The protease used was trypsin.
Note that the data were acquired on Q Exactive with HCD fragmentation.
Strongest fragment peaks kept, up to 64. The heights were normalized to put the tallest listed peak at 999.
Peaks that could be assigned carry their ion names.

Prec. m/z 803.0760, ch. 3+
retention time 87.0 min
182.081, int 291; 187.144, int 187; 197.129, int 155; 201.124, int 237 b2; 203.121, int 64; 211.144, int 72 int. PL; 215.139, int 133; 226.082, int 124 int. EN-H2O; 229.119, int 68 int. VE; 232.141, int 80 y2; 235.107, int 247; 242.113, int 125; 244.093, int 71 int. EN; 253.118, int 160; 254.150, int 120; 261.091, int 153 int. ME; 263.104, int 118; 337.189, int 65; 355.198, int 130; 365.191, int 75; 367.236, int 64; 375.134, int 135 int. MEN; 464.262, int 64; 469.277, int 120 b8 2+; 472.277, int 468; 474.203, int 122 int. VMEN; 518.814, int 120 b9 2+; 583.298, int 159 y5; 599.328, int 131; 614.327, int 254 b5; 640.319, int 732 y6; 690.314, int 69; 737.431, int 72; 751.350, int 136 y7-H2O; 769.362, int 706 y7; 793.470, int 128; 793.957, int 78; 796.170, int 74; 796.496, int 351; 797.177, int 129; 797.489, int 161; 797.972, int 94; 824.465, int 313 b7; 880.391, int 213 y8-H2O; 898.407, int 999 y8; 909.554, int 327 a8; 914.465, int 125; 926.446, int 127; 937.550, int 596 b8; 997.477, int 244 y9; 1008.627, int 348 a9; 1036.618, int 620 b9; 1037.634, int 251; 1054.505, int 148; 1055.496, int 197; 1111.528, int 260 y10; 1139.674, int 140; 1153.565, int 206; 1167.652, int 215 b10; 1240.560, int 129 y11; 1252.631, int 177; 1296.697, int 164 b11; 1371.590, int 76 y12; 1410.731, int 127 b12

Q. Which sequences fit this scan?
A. SIEQRPLIVMENVEEGGFFGR
Probability correct: 0.99

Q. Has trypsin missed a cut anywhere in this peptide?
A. Zero.

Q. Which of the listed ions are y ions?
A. y2, y5, y6, y7, y8, y9, y10, y11 and y12.

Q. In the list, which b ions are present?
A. b2, b5, b7, b8, b9, b10, b11 and b12.